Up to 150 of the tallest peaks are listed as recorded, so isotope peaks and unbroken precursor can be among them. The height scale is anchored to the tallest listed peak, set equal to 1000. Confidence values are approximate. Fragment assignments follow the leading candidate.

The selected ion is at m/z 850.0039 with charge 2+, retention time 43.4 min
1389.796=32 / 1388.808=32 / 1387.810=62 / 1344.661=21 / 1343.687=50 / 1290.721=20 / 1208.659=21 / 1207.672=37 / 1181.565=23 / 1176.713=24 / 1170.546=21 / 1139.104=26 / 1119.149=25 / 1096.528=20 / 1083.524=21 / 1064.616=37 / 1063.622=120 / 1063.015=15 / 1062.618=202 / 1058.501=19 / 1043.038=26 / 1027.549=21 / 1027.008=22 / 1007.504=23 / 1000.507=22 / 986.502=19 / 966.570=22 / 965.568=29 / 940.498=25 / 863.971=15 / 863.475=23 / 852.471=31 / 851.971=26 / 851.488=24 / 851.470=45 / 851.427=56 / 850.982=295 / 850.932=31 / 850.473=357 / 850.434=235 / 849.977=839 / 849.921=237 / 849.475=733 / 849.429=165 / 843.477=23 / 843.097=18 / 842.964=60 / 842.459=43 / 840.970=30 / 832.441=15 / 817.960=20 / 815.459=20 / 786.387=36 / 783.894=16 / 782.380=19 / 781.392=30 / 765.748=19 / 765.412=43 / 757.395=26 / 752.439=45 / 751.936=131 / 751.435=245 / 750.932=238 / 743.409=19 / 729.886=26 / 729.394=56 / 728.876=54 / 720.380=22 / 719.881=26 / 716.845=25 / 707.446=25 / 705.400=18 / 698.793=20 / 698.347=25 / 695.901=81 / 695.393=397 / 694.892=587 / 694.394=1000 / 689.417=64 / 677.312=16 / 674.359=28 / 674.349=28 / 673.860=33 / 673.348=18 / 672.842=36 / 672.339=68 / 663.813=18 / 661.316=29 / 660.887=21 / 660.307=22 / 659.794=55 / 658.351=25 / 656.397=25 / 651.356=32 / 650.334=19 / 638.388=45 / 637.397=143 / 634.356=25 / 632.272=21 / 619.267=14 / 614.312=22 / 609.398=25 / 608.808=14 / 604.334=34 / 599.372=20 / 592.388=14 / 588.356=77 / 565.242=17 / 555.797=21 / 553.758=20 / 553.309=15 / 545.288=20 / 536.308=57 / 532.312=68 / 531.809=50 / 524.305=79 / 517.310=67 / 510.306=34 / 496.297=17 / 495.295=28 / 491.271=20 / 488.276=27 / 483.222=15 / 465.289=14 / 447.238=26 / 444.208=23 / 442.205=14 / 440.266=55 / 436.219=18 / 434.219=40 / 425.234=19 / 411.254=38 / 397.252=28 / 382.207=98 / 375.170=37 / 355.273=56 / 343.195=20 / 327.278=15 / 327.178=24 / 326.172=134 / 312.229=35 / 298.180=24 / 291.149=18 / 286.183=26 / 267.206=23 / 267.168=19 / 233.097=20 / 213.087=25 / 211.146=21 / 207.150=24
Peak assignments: 694.394 y12^2+; 694.892 y12^2+ iso1; 695.393 y12^2+ iso2; 751.435 y13^2+ iso1; 750.932 y13^2+; 1062.618 y9; 637.397 b6; 326.172 IPD internal; 751.936 y13^2+ iso2; 1063.622 y9 iso1; 695.901 y12^2+ iso3; 524.305 b5; 588.356 y10^2+; 689.417 y6; 1387.810 y12; 536.308 PDLPI internal; 531.809 y9^2+; 752.439 y13^2+ iso3; 1064.616 y9 iso2; 312.229 b3; 1388.808 y12 iso1; 965.568 y8; 609.398 a6; 327.178 IPD internal iso1; 966.570 y8 iso1; 1290.721 y11
Assignment: VVIPDLPIYTQSILK
Posterior probability: 99%
Monoisotopic mass: 1697.9968 Da; Mass error: -2.1 ppm; Backbone bonds with an ion: 7 of 14; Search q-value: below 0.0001; Measured neutral mass: 1697.993 Da

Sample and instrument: Origin (species): Flavobacterium sp. F52. Sample conditions: strain: DSM2064 (UW101); material: whole cells; medium: minimal A medium with glucose. The enzyme used for digestion was trypsin. The instrument used was Orbitrap Fusion.